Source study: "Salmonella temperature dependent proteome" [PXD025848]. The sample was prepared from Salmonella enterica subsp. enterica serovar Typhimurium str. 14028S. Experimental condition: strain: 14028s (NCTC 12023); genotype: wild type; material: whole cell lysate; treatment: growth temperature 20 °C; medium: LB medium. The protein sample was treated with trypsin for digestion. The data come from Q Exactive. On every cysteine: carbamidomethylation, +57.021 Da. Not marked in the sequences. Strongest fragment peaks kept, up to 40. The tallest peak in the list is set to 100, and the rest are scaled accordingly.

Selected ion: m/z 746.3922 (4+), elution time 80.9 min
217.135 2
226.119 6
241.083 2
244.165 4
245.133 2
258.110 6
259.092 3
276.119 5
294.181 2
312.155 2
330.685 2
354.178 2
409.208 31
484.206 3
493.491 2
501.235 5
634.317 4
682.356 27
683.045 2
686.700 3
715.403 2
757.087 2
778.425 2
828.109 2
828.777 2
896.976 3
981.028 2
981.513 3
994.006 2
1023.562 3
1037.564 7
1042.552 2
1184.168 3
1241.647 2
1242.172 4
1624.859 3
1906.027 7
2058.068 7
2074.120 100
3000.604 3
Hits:
1. LSELEARDKPEEVKPAPAIPPVDPQQE (high, 90%)
Mass error: +1.7 ppm
Bond coverage: 7 of 26
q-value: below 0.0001
Precursor neutral mass: 2981.540 Da
Residues whose order the peaks leave open: L1-K9, P10-K14, P15-A16, P17-A18, P20-D23, P24-Q25, Q26-E27
Interpreted peaks: 276.119 = y2, 501.235 = y4, 1042.552 = b9, 1624.859 = b14, 896.976 = b16^2, 981.028 = b18^2, 2074.120 = b19, 1037.564 = b19^2, 828.109 = b23^3, 258.110 = y2-H2O, 259.092 = y2-NH3, 484.206 = y4-NH3, 312.155 = b3-H2O, 226.119 = PQ internal, 294.181 = PPV internal, 354.178 = PQQ internal, 409.208 = PPVD internal, 634.317 = PPVDPQ internal